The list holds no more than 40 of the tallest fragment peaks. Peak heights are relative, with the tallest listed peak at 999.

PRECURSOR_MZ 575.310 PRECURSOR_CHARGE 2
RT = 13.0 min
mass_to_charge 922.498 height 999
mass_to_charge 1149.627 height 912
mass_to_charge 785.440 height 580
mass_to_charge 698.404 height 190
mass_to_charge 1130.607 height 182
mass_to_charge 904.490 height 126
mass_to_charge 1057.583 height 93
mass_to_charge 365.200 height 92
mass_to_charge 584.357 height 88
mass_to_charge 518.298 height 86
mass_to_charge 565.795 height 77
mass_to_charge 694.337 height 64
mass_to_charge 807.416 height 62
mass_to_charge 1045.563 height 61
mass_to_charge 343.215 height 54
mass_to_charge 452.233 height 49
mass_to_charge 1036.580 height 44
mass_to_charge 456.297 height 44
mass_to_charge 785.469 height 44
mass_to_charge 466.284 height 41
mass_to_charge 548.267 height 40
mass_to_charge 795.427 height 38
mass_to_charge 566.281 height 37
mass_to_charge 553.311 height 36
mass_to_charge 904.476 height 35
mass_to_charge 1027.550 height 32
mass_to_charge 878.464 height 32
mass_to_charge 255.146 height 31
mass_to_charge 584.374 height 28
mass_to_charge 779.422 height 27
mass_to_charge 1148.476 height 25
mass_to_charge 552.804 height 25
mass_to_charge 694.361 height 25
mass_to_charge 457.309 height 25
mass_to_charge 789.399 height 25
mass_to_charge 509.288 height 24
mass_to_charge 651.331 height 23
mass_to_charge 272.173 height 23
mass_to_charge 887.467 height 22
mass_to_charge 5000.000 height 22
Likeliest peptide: (cam)-GLHSNQIAPR
Probability correct: 0.85
Other candidates: none
Bonds covered: 8 of 9
Residues the ladder does not order: P9-R10
Peaks accounted for:
255.146 → y2-NH3
272.173 → y2
343.215 → y3
365.200 → b3
452.233 → b4
456.297 → y4
509.288 → y9-H2O^2
518.298 → y9^2
548.267 → b5-H2O
566.281 → b5
584.357 → y5
694.337 → b6
698.404 → y6
785.440 → y7
789.399 → b7-H2O
807.416 → b7
878.464 → b8
904.476 → y8-H2O
922.498 → y8
1149.627 → prec

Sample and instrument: This sample is of Arabidopsis thaliana origin. The sample: material: seedlings; time: 10 days; extract: anti-GFP immunoprecipitation. Proteolysis: trypsin. Mass spectrometer timsTOF Pro, fragmentation CID.